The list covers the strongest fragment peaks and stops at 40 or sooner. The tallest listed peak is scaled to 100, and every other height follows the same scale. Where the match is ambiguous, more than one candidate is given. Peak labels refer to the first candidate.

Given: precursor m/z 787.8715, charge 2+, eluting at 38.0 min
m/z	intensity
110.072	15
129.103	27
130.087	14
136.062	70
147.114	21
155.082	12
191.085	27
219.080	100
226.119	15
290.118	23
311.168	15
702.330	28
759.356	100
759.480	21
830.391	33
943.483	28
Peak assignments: 129.10 (y1-H2O) | 130.09 (y1-NH3) | 147.11 (y1) | 155.08 (b2-CH4SO) | 191.09 (a2) | 219.08 (b2) | 226.12 (b3-CH4SO) | 290.12 (b3) | 702.33 (y6) | 759.36 (y7) | 830.39 (y8) | 943.48 (y9)
Best hit: M(+15.99)AAQDVLAGPEAEEK (confidence 99%)
Modifications: oxidation on M1
Formula: C65H107N17O26S
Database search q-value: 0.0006
From protein: 6-phosphogluconate dehydrogenase, NAD(+)-dependent, decarboxylating (gntZ, P12013)
Position in protein: 296-310

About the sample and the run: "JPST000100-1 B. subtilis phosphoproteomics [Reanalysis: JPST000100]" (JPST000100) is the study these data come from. The sample material stems from Bacillus subtilis. Sample details: extract: phosphopeptide enrichment. Protein cleavage by trypsin. MS used: TripleTOF 5600.